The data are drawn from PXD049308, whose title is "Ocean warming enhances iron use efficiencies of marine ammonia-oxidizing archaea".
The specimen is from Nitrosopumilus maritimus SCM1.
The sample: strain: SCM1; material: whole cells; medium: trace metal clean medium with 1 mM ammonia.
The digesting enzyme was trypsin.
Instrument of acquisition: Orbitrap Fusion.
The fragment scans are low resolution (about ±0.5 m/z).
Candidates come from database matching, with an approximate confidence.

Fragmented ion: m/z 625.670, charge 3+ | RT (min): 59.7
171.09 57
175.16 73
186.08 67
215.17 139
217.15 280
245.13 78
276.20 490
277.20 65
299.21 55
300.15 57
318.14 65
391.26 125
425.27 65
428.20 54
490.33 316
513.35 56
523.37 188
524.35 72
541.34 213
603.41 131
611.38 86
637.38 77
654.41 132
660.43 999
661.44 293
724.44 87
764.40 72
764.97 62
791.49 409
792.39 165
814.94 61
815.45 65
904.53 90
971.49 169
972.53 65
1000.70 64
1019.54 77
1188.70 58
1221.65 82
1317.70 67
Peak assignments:
  175.16 y1 +R
  276.20 y2 +T
  391.26 y3 +D
  490.33 y4 +V
  603.41 y5 +L
  660.43 y6 +G
  791.49 y7 +M
  904.53 y8 +L
  1019.54 y9 +D
  1221.65 y11 +TT
  611.38 y11 2+
  724.44 y13 2+ +II
  428.20 b4
  541.34 b5 +I
  654.41 b6 +I
  971.49 b9 +TTD
  1317.70 y12-NH3
  523.37 b5-H2O
  215.17 a2
  513.35 a5
  661.44 y6 isotope
  792.39 y7 isotope
  972.53 b9 isotope
Proposed peptide: EIANIITTDLMGLVDTR [0.99]
Modifications: none; Calculated mass: 1873.9819 Da; Share of listed intensity explained: 77%; Bonds covered: 12 of 16; Observed mass: 1873.988 Da; Order taken from the database: E1-N4